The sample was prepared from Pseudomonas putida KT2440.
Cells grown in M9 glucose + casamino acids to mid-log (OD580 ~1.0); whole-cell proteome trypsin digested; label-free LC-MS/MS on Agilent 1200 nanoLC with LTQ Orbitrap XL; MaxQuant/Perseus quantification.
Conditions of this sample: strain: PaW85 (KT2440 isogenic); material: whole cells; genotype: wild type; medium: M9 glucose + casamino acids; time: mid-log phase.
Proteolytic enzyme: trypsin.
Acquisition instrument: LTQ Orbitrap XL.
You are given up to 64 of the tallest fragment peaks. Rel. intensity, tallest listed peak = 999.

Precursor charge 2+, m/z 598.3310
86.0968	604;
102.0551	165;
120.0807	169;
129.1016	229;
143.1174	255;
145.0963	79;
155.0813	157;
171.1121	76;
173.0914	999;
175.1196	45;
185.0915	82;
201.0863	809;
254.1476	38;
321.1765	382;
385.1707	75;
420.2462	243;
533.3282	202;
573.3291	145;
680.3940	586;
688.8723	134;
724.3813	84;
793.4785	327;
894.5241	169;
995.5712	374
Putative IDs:
#1 AETTLFIVSSK (almost certain, 99%)
PTMs: none
Theoretical neutral mass: 1194.6496 Da
Precursor error: -1.8 ppm
Share of listed intensity explained: 83%
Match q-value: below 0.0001
Order not shown by the fragments: A1-E2, S9-K11
What each peak is: y3+ = 321.1765; y4+ = 420.2462; y5+ = 533.3282; y6+ = 680.3940; y7+ = 793.4785; y8+ = 894.5241; y9+ = 995.5712; b2+ = 201.0863; y1-H2O+ = 129.1016; b4-H2O+ = 385.1707; a2+ = 173.0914; imm L/I = 86.0968; imm E = 102.0551; imm F = 120.0807